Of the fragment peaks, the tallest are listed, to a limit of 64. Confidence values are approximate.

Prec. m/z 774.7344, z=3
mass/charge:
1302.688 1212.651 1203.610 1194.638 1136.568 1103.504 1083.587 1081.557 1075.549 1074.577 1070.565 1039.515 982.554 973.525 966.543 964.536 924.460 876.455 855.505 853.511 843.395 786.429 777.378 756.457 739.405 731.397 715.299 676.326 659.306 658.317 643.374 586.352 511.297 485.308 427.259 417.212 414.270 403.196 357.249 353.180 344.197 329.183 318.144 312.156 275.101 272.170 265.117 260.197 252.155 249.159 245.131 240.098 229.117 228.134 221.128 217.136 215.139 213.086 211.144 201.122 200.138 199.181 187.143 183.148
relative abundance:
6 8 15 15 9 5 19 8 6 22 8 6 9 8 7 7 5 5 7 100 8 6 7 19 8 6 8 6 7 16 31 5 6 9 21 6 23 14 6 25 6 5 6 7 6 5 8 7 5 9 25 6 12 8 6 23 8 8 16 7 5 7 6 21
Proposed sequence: EYGVNITFSVETEPLGTAGPLK
How sure: 99%
Modifications: none | Monoisotopic mass: 2321.1791 Da | Mass error: +1.0 ppm | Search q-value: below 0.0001 | Source protein: Mannose-1-phosphate guanyltransferase (PSA1, P41940) | Protein positions: 70-91 | Precursor neutral mass: 2321.181 Da | Residues whose order the peaks leave open: E1-I6, S9-V10, L21-K22
Ion assignments:
int. PL-28: 183.15
int. IT-28: 187.14
int. NI-28: 200.14
int. VE-28: 201.12
int. PL: 211.14
int. IT: 215.14
int. NI: 228.13
int. VE: 229.12
y2: 260.20
a2: 265.12
b2-18: 275.10
int. NIT: 329.18
y3: 357.25
y4: 414.27
y9^2: 427.26
y5: 485.31
y6: 586.35
y7: 643.37
b6-18: 658.32
b6-17: 659.31
b6: 676.33
y8: 756.46
b7: 777.38
y9: 853.51
b8: 924.46
y10-18: 964.54
y10: 982.55
y11: 1083.59
y12-18: 1194.64
y12: 1212.65

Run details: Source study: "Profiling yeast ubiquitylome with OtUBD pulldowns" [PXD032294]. The sample is from Saccharomyces cerevisiae. Conditions of this sample: material: whole cell lysate, affinity pulldown eluate; medium: YPD; time: mid-exponential phase. Digestion protease: trypsin. Spectra from Q Exactive.